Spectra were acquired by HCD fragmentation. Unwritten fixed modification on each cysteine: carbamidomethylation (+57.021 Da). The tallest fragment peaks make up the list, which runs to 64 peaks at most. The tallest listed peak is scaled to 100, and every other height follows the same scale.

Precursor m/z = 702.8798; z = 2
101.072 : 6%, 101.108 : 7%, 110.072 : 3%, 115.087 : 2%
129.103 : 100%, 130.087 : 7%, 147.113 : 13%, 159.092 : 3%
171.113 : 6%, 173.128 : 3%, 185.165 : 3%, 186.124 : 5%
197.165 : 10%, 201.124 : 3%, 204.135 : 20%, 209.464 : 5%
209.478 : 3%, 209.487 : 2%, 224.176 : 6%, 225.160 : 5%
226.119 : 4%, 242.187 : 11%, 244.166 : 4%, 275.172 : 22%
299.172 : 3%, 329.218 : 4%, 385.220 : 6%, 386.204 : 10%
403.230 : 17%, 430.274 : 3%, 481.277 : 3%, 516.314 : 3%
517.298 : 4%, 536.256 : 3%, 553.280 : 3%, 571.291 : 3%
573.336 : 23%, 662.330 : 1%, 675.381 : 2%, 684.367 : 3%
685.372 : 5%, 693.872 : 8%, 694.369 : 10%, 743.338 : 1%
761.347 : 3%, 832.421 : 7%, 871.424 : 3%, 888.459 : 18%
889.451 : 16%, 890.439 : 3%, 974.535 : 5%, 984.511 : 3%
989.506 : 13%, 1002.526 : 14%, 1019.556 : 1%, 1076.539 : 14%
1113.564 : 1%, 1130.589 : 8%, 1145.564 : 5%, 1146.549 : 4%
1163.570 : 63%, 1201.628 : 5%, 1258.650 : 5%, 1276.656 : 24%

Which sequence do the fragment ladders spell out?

The neutral mass is 1403.745 Da for the 2+ precursor at m/z 702.8798.

y series (read from the C-terminus; start 19.018, water plus a proton):
y1 147.113: +128.095 = K
y2 204.135: +57.022 = G
y3 275.172: +71.037 = A
y4 403.230: +128.058 = Q
y5 516.314: +113.084 = L/I
y6 573.336: +57.022 = G
y8 888.459: +315.123 = possibly E + W
y9 989.506: +101.047 = T
y10 1076.539: +87.033 = S
y11 1163.570: +87.031 = S
y12 1276.656: +113.086 = L/I
Intact peptide (MH+) less the final y ion: 128.10 = K

b series | from N-terminus | start H+ (1.007):
b2 242.187: +241.180 = possibly K + L/I
b3 329.218: +87.031 = S
b5 517.298: +188.080 = possibly G + M, or S + T
b7 832.421: +315.123 = possibly E + W
b8 889.451: +57.030 = G
b9 1002.526: +113.075 = L/I
b10 1130.589: +128.063 = Q
b11 1201.628: +71.039 = A
b12 1258.650: +57.022 = G
Subtract the last b ion from the whole peptide (MH+, less water): 128.09 = K

So far the sequence reads KLSST(315.123 Da)GLQAGK, with masses in place of the unread parts. L is written for L/I.

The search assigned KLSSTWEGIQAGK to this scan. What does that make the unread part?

315.123: WE, 315.122 by calculation
The peptide's calculated mass is 1403.741 Da.

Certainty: very strong, 99%
What each peak is: 147.113 [y1] | 204.135 [y2] | 275.172 [y3] | 403.230 [y4] | 516.314 [y5] | 573.336 [y6] | 888.459 [y8] | 989.506 [y9] | 1076.539 [y10] | 1163.570 [y11] | 1276.656 [y12] | 242.187 [b2] | 329.218 [b3] | 517.298 [b5] | 832.421 [b7] | 889.451 [b8] | 1002.526 [b9] | 1130.589 [b10] | 1201.628 [b11] | 1258.650 [b12] | 129.103 [y1-H2O] | 130.087 [y1-NH3] | 186.124 [y2-H2O] | 385.220 [y4-H2O] | 386.204 [y4-NH3] | 684.367 [y7-H2O] | 1145.564 [y11-H2O] | 1146.549 [y11-NH3] | 224.176 [b2-H2O] | 225.160 [b2-NH3] | 685.372 [b6-H2O] | 871.424 [b8-H2O] | 984.511 [b9-H2O] | 1113.564 [b10-NH3] | 101.108 [a1] | 974.535 [a9] | 693.872 [parent-H2O^2+] | 694.369 [parent-NH3^2+] | 171.113 [internal GI] | 173.128 [internal LS-CO] | 201.124 [internal LS] | 299.172 [internal GIQ] | 101.072 [immonium Q] | 159.092 [immonium W]